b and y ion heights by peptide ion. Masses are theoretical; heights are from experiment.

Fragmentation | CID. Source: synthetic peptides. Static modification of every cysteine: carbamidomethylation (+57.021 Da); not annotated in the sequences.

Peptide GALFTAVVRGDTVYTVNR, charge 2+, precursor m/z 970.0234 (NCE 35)
388.2303	3	y3
486.7849	2	b10²⁺
489.2780	4	y4
490.2660	2	b5
544.2984	2	b11²⁺
561.3031	3	b6
590.8071	2	y10²⁺
594.8222	1	b12²⁺
640.3413	2	y11²⁺
644.3564	2	b13²⁺
652.3413	9	y5
660.3715	4	b7
689.8755	2	y12²⁺
725.8881	4	b14²⁺
751.4097	6	y6
759.4399	3	b8
775.9179	4	y14²⁺
776.4119	4	b15²⁺
825.9461	2	b16²⁺
849.4521	5	y15²⁺
852.4574	100	y7
882.9676	1	b17²⁺
905.9941	5	y16²⁺
915.5411	18	b9
941.5127	6	y17²⁺
1024.5059	32	y9
1087.5895	95	b11
1180.6069	2	y10
1188.6372	5	b12
1287.7056	15	b13
1450.7689	12	b14
1551.8165	5	b15
1650.8850	6	b16
1764.9279	15	b17

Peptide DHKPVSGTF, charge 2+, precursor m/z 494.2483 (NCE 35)
166.0863	16	y1
253.0931	97	b2
267.1339	15	y2
324.1554	3	y3
381.1881	21	b3
411.1874	43	y4
436.7349	82	y8²⁺
577.3093	26	b5
607.3086	48	y6
664.3413	11	b6
721.3628	15	b7
735.4036	100	y7
822.4105	18	b8

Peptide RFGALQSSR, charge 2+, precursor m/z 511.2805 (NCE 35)
175.1190	35	y1
262.1510	9	y2
349.1830	9	y3
361.1983	9	b3
380.7086	4	b7²⁺
432.2354	13	b4
433.2299	9	y8²⁺
477.2416	13	y4
545.3195	35	b5
590.3256	13	y5
661.3628	9	y6
673.3780	57	b6
718.3842	48	y7
760.4100	26	b7
847.4421	48	b8
865.4526	100	y8

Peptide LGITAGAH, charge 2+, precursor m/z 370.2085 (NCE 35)
156.0768	4	y1
171.1128	15	b2
227.1139	1	y2
284.1353	41	y3
285.1557	37	y6²⁺
313.6665	1	y7²⁺
355.1725	30	y4
385.2445	10	b4
456.2201	100	y5
569.3042	32	y6
626.3256	25	y7

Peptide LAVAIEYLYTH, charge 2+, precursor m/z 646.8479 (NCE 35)
185.1284	3	b2
257.1244	6	y2
284.1969	14	b3
355.2340	27	b4
413.1925	3	y6²⁺
420.1878	90	y3
468.3181	32	b5
469.7346	10	y7²⁺
505.2531	2	y8²⁺
533.2719	26	y4
554.7873	26	y9²⁺
590.3058	16	y10²⁺
597.3607	30	b6
696.3351	57	y5
760.4240	25	b7
825.3777	100	y6
873.5081	82	b8
938.4618	58	y7
1009.4989	52	y8
1036.5714	10	b9
1108.5674	24	y9
1137.6190	3	b10
1179.6045	1	y10

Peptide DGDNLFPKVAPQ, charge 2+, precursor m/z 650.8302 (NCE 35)
244.1292	49	y2
315.1663	7	y3
402.1255	3	b4
515.2096	31	b5
542.3297	6	y5
577.7957	6	b11²⁺
639.3824	100	y6
662.2780	28	b6
759.3308	1	b7
786.4509	59	y7
887.4258	1	b8
899.5349	6	y8
986.4942	11	b9
1013.5778	1	y9
1057.5312	76	b10